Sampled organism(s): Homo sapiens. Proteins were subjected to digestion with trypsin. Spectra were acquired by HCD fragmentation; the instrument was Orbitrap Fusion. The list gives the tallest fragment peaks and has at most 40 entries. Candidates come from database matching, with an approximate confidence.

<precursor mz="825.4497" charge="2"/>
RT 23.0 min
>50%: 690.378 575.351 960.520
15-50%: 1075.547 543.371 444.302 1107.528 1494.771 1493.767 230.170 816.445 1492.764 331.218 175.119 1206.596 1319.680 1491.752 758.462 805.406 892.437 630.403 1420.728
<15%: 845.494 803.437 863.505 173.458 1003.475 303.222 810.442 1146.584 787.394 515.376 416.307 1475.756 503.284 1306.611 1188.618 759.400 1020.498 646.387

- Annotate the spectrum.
  * 175.119 = y1+
* 230.170 = cleaved tag
* 303.222 = a1+
* 331.218 = b1+
* 416.307 = a2+
* 444.302 = b2+
* 515.376 = a3+
* 543.371 = b3+
* 575.351 = y5+
* 630.403 = b4+
* 690.378 = y6+
* 758.462 = b5+
* 787.394 = y7-H2O+
* 805.406 = y7+
* 816.445 = p-H2O++
* 845.494 = b6+
* 892.437 = y8+
* 960.520 = b7+
* 1003.475 = y9-NH3+
* 1020.498 = y9+
* 1075.547 = b8+
* 1107.528 = y10+
* 1206.596 = y11+
* 1319.680 = y12+

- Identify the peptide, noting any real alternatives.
  [TMT6plex]-TLVSQSN[Deamidated]DLSSLR [almost certain, 99%]

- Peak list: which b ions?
  b1, b2, b3, b4, b5, b6, b7 and b8.